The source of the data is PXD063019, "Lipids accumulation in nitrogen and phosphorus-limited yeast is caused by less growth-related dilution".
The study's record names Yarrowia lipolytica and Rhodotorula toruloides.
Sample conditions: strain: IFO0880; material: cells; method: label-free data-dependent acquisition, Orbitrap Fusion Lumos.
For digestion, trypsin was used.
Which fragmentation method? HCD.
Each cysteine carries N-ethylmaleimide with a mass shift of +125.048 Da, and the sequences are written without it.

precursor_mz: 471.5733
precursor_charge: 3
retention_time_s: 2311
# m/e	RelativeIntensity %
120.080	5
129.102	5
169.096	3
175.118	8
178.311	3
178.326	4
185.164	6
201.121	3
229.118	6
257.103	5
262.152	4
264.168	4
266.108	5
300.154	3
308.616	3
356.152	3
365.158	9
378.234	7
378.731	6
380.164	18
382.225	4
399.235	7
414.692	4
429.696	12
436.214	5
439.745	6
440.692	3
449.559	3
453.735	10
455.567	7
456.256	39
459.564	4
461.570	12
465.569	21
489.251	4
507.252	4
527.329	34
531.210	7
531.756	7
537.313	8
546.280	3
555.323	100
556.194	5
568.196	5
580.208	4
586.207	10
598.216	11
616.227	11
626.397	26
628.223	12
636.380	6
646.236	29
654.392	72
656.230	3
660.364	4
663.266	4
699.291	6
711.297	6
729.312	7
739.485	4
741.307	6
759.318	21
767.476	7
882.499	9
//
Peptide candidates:
* RIEGVVIDASSSR with an aluminium ion in place of three protons (+23.958 Da) (unlocalised)	0.90
Precursor neutral mass: 1411.698 Da
Peak identities: y1 +R (175.118), y2 +S (262.152), y4 +SS (436.214), y5 +A (507.252), y6 +D(al) (646.236), y7 +I (759.318), y7 2+ (380.164), y8 2+ +V (429.696), b3 +RIE (399.235), b4 +G (456.256), b5 +V (555.323), b6 +V (654.392), b7 +I (767.476), b8 2+ +D(al) (453.735), b9 2+ +A (489.251), y6-H2O (628.223), y7-H2O (741.307), b5-H2O (537.313), b6-H2O (636.380), a5 (527.329), a6 (626.397), a7 (739.485), precursor-H2O 3+ (465.569), int IEG (300.154)